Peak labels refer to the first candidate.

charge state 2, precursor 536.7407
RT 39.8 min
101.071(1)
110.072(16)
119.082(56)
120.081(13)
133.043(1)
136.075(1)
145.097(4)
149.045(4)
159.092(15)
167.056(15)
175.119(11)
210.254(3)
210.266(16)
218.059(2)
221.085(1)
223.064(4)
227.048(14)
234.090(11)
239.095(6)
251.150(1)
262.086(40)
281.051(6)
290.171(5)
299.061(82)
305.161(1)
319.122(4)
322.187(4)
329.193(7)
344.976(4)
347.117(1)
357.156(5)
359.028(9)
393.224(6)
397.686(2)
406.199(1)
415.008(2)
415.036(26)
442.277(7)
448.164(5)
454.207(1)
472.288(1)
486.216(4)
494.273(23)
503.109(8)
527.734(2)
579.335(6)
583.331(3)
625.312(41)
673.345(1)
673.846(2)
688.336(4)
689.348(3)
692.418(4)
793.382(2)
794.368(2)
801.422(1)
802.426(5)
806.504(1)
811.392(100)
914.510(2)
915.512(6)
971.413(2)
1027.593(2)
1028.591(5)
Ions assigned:
ion	m/z
y6	811.39
y5	625.31
b2	262.09
y4	494.27
W immonium	159.09
F immonium	120.08
y1	175.12
a2	234.09
y3	393.22
b3	448.16
C[Carbamidomethyl]W-CO internal	319.12
y2	322.19
y7 2+	486.22
y7	971.41
y6-NH3 2+	397.69
y6-NH3	794.37
p-H2O 2+	527.73
y6-H2O	793.38
C(cam) immonium	133.04
C[Carbamidomethyl]W internal	347.12
y2-NH3	305.16
y6 2+	406.20
Leading candidate: TC[Carbamidomethyl]WMTAFR, 99%
Elemental formula: C47H69N13O12S2
Calculated monoisotopic mass: 1071.4630 Da
Precursor error: +3.6 ppm
Precursor neutral mass: 1071.467 Da
Residues the ladder does not order: none

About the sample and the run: This one is from Homo sapiens. Sample conditions: strain: U2OS; material: cells; method: Q Exactive HF; fraction: F6. Enzyme used for proteolysis: trypsin. Fragmented using HCD.